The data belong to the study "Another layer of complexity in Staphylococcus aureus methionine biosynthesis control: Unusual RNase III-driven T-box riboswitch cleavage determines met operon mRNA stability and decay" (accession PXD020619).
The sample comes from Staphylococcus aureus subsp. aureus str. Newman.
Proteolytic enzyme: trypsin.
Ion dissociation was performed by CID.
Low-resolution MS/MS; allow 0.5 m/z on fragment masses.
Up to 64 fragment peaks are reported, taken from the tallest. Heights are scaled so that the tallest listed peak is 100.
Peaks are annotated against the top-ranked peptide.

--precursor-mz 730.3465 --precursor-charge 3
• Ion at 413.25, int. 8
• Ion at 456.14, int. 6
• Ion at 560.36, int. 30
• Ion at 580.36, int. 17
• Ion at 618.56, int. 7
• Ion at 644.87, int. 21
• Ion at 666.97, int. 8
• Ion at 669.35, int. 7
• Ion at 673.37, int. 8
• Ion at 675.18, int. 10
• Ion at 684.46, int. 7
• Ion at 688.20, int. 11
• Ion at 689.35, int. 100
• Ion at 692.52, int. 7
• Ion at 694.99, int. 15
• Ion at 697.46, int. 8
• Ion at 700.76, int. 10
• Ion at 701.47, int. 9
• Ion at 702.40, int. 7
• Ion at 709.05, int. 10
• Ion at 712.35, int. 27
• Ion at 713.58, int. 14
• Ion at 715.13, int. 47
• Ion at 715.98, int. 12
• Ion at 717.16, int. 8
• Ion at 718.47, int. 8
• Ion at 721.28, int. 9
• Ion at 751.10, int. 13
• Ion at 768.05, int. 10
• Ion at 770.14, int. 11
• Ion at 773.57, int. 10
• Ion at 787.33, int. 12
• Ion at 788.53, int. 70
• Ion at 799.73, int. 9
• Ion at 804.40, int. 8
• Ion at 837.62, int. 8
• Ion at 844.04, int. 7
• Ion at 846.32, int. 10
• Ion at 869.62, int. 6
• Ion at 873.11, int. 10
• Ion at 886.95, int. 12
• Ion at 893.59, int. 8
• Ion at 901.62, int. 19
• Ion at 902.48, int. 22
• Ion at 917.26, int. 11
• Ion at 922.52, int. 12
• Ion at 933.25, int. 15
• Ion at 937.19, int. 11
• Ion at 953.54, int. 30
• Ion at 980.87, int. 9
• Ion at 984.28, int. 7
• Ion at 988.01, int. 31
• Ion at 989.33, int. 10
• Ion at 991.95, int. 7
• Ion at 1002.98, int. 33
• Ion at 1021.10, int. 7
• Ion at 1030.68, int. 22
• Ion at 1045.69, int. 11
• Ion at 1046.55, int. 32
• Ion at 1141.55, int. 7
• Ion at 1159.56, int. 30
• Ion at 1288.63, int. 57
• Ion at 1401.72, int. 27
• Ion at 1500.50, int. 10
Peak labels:
413.25 → y3+
689.35 → y5+
788.53 → y6+
901.62 → y7+
1030.68 → y8+
873.11 → y14++
922.52 → y15++
988.01 → y16++
1045.69 → y17++
804.40 → b7+
1046.55 → b9+
1159.56 → b10+
580.36 → b10++
1288.63 → b11+
644.87 → b11++
1401.72 → b12+
701.47 → b12++
751.10 → b13++
953.54 → b16++
1002.98 → b17++
684.46 → y11-H2O++
1141.55 → b10-H2O+
692.52 → b12-H2O++
560.36 → y4+ or b5+
Putative IDs:
* VDMVDDEELLELVEM[+15.9949]EVR[+10.0083] (99%)
Modifications: oxidation on M15 and a heavy SILAC label on R18; Calculated monoisotopic mass: 2188.0155 Da; Error: +1.0 ppm; Explained intensity: 58%; Cleavages seen: 13 of 17; Protein match: Elongation factor Tu (tuf, A6QEK0); Residues: 138-155; Neutral mass: 2188.018 Da